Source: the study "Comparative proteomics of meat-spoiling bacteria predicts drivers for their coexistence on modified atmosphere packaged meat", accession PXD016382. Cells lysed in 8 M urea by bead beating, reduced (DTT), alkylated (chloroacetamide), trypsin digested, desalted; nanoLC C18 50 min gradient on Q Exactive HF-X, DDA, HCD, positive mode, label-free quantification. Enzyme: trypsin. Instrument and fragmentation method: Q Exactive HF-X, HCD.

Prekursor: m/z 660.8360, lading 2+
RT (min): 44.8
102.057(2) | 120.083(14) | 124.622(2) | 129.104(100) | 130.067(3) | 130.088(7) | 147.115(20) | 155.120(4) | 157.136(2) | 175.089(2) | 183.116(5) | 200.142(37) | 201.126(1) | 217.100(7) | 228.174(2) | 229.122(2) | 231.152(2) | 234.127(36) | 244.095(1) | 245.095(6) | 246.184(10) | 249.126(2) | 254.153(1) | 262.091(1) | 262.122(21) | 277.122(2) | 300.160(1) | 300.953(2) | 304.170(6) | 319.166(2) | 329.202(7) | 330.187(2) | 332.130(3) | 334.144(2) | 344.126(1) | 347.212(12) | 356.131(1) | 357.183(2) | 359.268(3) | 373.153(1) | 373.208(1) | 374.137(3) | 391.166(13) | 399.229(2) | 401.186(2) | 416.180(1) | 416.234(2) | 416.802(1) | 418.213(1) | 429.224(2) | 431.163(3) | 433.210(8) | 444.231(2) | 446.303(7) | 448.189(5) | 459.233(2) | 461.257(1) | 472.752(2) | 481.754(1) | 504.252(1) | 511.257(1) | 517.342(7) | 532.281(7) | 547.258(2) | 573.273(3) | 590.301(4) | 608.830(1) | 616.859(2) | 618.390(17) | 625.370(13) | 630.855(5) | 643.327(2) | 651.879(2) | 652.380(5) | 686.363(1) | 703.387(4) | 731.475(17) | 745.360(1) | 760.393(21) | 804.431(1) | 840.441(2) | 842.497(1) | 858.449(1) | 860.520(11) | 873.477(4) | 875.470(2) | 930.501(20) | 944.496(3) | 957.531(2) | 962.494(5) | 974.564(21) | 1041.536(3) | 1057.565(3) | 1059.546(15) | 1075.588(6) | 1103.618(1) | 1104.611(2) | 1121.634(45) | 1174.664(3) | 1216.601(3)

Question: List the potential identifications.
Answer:
  NFEGIVEVNGDK (99%)

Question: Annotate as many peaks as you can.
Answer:
* 147.12 = y1
* 319.17 = y3
* 433.21 = y4
* 532.28 = y5
* 760.39 = y7
* 873.48 = y8
* 930.50 = y9
* 1059.55 = y10
* 262.12 = b2
* 391.17 = b3
* 448.19 = b4
* 129.10 = y1-H2O
* 130.09 = y1-NH3
* 416.18 = y4-NH3
* 1041.54 = y10-H2O
* 245.10 = b2-NH3
* 373.15 = b3-H2O
* 374.14 = b3-NH3
* 431.16 = b4-NH3
* 234.13 = a2
* 300.16 = internal EGI
* 334.14 = internal FEG
* 399.23 = internal EGIV
* 102.06 = E immonium
* 120.08 = F immonium
Probable co-eluting peptide: AKFNEITASLVK, 2+, precursor 660.89. Ions: b2 200.14, y2 246.18, b3 347.21, y3 359.27, y4 446.30, b4 461.26, y5 517.34, b5 590.30, y6 618.39, b6 703.39, y7 731.48, b7 804.43, y8 860.52, b8 875.47, y9 974.56, b10 1075.59, y10 1121.63, b11 1174.66